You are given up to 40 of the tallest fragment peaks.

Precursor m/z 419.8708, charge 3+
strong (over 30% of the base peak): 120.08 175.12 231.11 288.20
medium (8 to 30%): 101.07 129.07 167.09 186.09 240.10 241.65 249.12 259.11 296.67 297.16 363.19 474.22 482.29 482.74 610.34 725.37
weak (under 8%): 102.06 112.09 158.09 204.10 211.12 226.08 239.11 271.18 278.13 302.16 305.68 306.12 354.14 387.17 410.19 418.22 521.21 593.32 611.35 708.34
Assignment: EFQQDQH[+57.0215]LR
Confidence: 90%
Calculated monoisotopic mass: 1256.5898 Da | Error: +0.6 ppm | Share of listed intensity explained: 62% | Bond coverage: 5 of 8 | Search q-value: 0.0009 | Protein match: 2S seed storage protein 4 (AT2S4, P15460) | Species: Arabidopsis thaliana | Precursor neutral mass: 1256.591 Da | Stretches of unproven order: E1-Q4
Annotated peaks:
m/z 101.07: imm Q
m/z 102.06: a1
m/z 112.09: imm R-NH3
m/z 120.08: imm F
m/z 158.09: y1-NH3
m/z 175.12: y1
m/z 241.65: y3++
m/z 249.12: a2
m/z 259.11: b2-H2O
m/z 271.18: y2-NH3
m/z 288.20: y2
m/z 297.16: y4-NH3++
m/z 305.68: y4++
m/z 363.19: y5++
m/z 387.17: b3-H2O
m/z 418.22: y6-H2O++
m/z 482.74: y7-NH3++
m/z 593.32: y4-NH3
m/z 610.34: y4
m/z 708.34: y5-NH3
m/z 725.37: y5

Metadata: Species: Arabidopsis thaliana. Sample details: strain: Col-0; genotype: wild type; extract: heat-stable protein fraction. The protease used was trypsin. Fragmentation by HCD; spectra measured on Q Exactive HF.